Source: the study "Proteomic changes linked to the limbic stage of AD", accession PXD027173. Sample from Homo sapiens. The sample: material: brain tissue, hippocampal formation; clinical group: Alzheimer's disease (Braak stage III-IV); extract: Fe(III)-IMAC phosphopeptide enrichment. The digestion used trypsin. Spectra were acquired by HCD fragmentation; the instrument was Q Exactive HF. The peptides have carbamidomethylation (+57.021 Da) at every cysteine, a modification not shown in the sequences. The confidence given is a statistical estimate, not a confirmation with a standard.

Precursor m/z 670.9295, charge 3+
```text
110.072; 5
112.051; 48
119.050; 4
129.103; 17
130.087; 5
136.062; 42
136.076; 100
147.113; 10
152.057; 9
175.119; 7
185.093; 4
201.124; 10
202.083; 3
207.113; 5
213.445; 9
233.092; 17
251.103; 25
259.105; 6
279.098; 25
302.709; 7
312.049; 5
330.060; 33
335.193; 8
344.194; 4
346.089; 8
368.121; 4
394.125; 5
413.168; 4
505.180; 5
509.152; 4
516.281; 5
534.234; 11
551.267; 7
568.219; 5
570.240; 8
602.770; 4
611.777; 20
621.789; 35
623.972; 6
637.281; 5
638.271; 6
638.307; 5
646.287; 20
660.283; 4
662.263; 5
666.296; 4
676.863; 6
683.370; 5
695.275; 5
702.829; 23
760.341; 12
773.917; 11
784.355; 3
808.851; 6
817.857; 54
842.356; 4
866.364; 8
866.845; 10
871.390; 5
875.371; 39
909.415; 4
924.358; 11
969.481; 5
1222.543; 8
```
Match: YDDDIS(ph)PSEDKDTDSTK
Probability correct: 99%
Not ruled out: none
Theoretical neutral mass: 2009.7627 Da
Precursor mass error: +2.0 ppm
Explained intensity: 54%
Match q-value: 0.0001
Source protein: Kinesin light chain 1 (KLC1, Q07866)
Location: 157-173
Measured neutral mass: 2009.767 Da
Residues whose order the peaks leave open: P7-E9, D10-K11, T13-D14, S15-T16
Annotation: y1 147.113 | y3 335.193 | y5 551.267 | y6 666.296 | y8 909.415 | y11 1222.543 | y11++ 611.777 | y12++ 695.275 | y15++ 866.845 | y16++ 924.358 | b2 279.098 | b3 394.125 | b4 509.152 | y1-H2O 129.103 | y1-NH3 130.087 | y11-H2O++ 602.770 | y12-H3PO4++ 646.287 | y13-H3PO4++ 702.829 | y14-H3PO4++ 760.341 | y15-H3PO4++ 817.857 | y16-H3PO4++ 875.371 | a2 251.103 | precursor-H3PO4+++ 638.271 | internal PS 185.093 | internal DDD 346.089 | immonium Y 136.076